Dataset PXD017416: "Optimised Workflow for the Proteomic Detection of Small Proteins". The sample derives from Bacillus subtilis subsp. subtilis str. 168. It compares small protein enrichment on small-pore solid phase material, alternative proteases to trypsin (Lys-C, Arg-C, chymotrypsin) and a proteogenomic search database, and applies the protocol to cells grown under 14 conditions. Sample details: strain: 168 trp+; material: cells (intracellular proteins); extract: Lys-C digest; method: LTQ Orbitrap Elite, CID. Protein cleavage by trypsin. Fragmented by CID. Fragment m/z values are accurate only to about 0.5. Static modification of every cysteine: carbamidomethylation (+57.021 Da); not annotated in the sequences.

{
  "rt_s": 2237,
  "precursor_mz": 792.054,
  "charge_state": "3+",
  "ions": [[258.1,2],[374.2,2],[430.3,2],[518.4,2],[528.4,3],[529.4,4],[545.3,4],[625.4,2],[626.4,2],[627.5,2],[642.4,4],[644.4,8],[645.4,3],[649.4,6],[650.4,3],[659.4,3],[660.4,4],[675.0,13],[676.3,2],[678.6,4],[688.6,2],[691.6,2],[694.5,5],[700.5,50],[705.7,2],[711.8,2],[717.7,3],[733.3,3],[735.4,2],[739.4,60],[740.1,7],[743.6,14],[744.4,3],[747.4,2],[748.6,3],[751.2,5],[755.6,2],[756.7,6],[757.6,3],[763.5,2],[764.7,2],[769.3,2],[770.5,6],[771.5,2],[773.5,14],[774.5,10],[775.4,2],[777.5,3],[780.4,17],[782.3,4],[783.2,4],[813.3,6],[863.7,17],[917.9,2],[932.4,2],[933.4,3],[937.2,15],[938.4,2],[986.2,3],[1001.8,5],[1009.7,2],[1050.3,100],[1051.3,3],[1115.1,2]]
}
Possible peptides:
  QFPEFTFEPSETRRQFAEK [very high]
Modified residues: none
Calculated mass: 2373.1390 Da
Share of listed intensity explained: 59%
Backbone bonds with an ion: 5 of 18
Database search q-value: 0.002
Protein: Sulfate adenylyltransferase (sat, O34764)
Organism: Bacillus subtilis
Observed mass: 2373.140 Da
Residues the ladder does not order: Q1-E4, T6-F7, S10-K19
Peak annotations: 626.4 (y10++) | 649.4 (b5) | 650.4 (b5 isotope) | 675.0 (y11++) | 700.5 (y17+++ or b17+++) | 733.3 (b6-NH3) | 739.4 (y12++) | 743.6 (b18+++ or y18-H2O+++) | 863.7 (y14++) | 937.2 (y15++) | 1050.3 (y17++ or b17++)